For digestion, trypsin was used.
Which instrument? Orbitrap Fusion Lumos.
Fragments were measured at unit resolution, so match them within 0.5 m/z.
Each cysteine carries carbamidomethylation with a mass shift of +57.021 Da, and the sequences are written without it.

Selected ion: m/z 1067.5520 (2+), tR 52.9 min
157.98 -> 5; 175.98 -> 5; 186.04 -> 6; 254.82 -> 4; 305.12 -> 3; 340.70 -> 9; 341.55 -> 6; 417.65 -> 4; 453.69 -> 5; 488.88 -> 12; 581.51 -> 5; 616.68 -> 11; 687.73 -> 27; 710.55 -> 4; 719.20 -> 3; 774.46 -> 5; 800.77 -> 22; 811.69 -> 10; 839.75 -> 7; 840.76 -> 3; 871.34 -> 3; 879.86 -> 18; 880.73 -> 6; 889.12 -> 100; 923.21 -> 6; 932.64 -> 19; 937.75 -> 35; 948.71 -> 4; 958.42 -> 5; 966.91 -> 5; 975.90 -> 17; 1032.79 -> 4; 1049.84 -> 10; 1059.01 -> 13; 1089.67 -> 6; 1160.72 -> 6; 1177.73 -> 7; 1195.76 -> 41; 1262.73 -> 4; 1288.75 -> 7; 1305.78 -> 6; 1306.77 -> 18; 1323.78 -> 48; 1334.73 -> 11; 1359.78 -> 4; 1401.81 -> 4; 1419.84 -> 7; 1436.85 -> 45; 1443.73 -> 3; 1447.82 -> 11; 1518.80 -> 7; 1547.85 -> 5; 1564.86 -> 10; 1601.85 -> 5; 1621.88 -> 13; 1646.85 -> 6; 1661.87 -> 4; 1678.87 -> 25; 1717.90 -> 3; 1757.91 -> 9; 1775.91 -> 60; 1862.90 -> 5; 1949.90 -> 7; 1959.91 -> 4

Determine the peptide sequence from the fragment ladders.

From precursor m/z 1067.5520 and charge 2+, the neutral mass comes to 2133.089 Da.

In the y series, reading runs from the C-terminus and begins at water plus a proton (19.018):
y? 616.68: +597.66 = a gap, left open
y? 687.73: +71.05 = A
y? 800.77: +113.04 = L/I
y? 937.75: +136.98 = H
y? 1195.76: +258.01 = a mass that would fit E + E
y? 1323.78: +128.02 = K/Q
y? 1436.85: +113.07 = L/I
y? 1564.86: +128.01 = K/Q
y? 1621.88: +57.02 = G
y? 1678.87: +56.99 = G
y? 1775.91: +97.04 = P
y? 1862.90: +86.99 = S
y? 1949.90: +87.00 = S
What remains between the final y ion and the whole peptide (MH+)? 184.20 = maybe A + L/I, or P + S; order not shown

b series, read from the N-terminus, starting from a proton (1.007):
b? 1334.73: +1333.72 = a gap, left open
b? 1447.82: +113.09 = L/I
b? 1518.80: +70.98 = A
b? 1646.85: +128.05 = K/Q
b? 1717.90: +71.05 = A
b? 1959.91: +242.01 = maybe E + L/I, or K/Q + N; order not shown
Gap between the last b ion and the whole peptide (MH+, less water): 156.18 = R

What the steps support is [184.20]SSPGG(K/Q)L(K/Q)[258.01]HLA(K/Q)A[242.01]R; they leave the rest open. L = Leu or Ile.

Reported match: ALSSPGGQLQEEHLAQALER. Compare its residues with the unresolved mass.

AL weighs 184.121, for the gap of 184.20.
EE weighs 258.085, for the gap of 258.01.
LE weighs 242.127, for the gap of 242.01.
The peptide's calculated mass is 2133.081 Da.

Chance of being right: 0.99
Assigned peaks: 616.68 is y5; 687.73 is y6 +A; 800.77 is y7 +L; 937.75 is y8 +H; 1195.76 is y10 +EE; 1323.78 is y11 +Q; 1436.85 is y12 +L; 719.20 is y12^2+; 1564.86 is y13 +Q; 1621.88 is y14 +G; 1678.87 is y15 +G; 1775.91 is y16 +P; 1862.90 is y17 +S; 1949.90 is y18 +S; 975.90 is y18^2+; 1334.73 is b13; 1447.82 is b14 +L; 1518.80 is b15 +A; 1646.85 is b16 +Q; 1717.90 is b17 +A; 1959.91 is b19 +LE; 1177.73 is y10-H2O; 1305.78 is y11-H2O; 1547.85 is y13-NH3; 1661.87 is y15-NH3; 1757.91 is y16-H2O; 879.86 is y16-H2O^2+; 923.21 is y17-H2O^2+; 811.69 is b9 or y14^2+; 1306.77 is y11-NH3 or a13